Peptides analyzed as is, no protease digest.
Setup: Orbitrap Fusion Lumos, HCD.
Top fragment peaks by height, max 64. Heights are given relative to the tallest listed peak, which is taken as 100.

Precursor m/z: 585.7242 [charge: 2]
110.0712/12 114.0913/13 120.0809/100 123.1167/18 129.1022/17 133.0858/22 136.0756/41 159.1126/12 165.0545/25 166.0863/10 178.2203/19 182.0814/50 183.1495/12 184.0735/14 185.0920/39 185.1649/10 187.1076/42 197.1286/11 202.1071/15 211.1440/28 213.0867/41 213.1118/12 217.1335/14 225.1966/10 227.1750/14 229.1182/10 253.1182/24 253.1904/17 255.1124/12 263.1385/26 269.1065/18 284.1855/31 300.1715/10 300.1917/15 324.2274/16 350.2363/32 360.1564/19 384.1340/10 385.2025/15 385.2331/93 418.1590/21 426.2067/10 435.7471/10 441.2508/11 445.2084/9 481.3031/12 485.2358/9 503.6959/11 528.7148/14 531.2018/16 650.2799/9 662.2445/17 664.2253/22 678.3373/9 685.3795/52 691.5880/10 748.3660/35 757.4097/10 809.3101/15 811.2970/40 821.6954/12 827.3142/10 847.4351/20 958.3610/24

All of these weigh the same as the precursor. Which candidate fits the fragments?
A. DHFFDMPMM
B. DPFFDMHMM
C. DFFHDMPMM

B

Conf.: 0.99
Peak annotations:
  120.0809 imm F
  213.0867 b2
  811.2970 y6
  185.0920 a2
  958.3610 y7
  664.2253 y5
  418.1590 y3
  360.1564 b3
  531.2018 int. FDMH
  110.0712 imm H
  384.1340 int. DMH